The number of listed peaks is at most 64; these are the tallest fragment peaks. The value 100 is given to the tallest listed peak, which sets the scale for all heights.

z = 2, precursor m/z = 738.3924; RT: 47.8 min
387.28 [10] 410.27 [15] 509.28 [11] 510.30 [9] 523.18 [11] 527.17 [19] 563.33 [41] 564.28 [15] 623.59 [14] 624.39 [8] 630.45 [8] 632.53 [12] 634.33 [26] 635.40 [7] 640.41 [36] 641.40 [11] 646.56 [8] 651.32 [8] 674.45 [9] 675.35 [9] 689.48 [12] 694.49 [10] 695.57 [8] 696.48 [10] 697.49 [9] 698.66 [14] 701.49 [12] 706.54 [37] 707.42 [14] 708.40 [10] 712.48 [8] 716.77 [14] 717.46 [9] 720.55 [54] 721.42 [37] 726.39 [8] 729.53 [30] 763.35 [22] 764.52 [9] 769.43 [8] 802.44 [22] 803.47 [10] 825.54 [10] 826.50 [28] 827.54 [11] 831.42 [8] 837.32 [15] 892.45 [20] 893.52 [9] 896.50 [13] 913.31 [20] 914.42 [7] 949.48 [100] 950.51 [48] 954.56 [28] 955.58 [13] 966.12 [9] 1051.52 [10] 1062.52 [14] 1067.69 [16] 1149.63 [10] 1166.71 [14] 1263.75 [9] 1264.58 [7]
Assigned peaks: 563.33: y5 | 634.33: y6 +A | 763.35: y7 +E | 892.45: y8 +E | 949.48: y9 +G | 1062.52: y10 +L | 1149.63: y11 +S | 632.53: y12++ +N | 527.17: b5 | 913.31: b9 | 509.28: b5-H2O | 896.50: b9-NH3 | 729.53: precursor-H2O++ | 564.28: y5 M+1 | 635.40: y6 M+1 | 764.52: y7 M+1 | 893.52: y8 M+1 | 914.42: b9 M+1 | 950.51: y9 M+1
Likeliest peptide: IVNSLGEEAPFTAK
Confidence: firm, 99%
Mods: none | Error: +2.4 ppm | Intensity explained: 40% | Backbone bonds with an ion: 8 of 13 | Observed mass: 1474.770 Da | Residues the ladder does not order: I1-V2, P10-K14

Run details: The peptides result from digestion with trypsin. Instrument = LTQ Orbitrap Velos; fragmentation = CID. Fragment tolerance: 0.5 m/z.